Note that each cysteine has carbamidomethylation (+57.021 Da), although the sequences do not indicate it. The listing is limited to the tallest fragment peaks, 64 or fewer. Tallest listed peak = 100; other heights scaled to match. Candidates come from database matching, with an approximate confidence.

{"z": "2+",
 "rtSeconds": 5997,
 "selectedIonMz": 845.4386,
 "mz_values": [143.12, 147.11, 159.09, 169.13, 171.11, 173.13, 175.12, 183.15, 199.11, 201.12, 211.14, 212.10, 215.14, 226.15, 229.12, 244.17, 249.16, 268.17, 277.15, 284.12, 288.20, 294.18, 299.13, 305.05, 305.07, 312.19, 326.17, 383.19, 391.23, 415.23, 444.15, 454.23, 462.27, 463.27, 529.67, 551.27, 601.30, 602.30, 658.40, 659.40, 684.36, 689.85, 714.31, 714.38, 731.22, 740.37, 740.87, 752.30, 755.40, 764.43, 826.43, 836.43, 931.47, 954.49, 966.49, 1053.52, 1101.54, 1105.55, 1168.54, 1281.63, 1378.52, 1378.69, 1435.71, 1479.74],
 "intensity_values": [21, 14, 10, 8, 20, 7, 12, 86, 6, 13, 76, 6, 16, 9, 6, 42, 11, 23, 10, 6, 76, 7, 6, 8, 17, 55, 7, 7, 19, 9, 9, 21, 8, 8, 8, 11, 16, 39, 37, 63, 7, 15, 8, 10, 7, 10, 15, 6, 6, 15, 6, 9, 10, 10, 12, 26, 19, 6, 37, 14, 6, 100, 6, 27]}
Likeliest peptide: PITPIDSSDFTLDIR (secure, 99%)
Modifications: none; Elemental formula: C75H120N18O26; Bond coverage: 9 of 14; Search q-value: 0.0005; Protein match: Peptidyl-glycine alpha-amidating monooxygenase (Pam, P97467); Protein positions: 52-66; Protein's organism: Mus musculus; Neutral mass: 1688.863 Da; Order not shown by the fragments: P1-I2, S8-D9, F10-D13
Assigned peaks: 175.12 -> y1+, 288.20 -> y2+, 764.43 -> y6+, 966.49 -> y8+, 1053.52 -> y9+, 1168.54 -> y10+, 1281.63 -> y11+, 1378.69 -> y12+, 689.85 -> y12++, 1479.74 -> y13+, 740.37 -> y13++, 211.14 -> b2+, 312.19 -> b3+, 294.18 -> b3-H2O+, 391.23 -> b4-H2O+, 183.15 -> a2+, 836.43 -> parent-H2O++, 171.11 -> int. TP-CO, 199.11 -> int. TP, 201.12 -> int. ID-CO, 215.14 -> int. IT, 229.12 -> int. ID, 326.17 -> int. PID, 740.87 -> y13++ isotope

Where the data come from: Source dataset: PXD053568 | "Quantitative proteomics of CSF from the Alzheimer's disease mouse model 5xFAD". The sample was taken from Mus musculus. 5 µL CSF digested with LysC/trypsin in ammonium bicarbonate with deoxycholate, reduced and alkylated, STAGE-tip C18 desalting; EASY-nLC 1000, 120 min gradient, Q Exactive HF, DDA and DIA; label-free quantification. Sample conditions: material: cerebrospinal fluid. For digestion, trypsin was used. Acquisition: HCD on Q Exactive HF.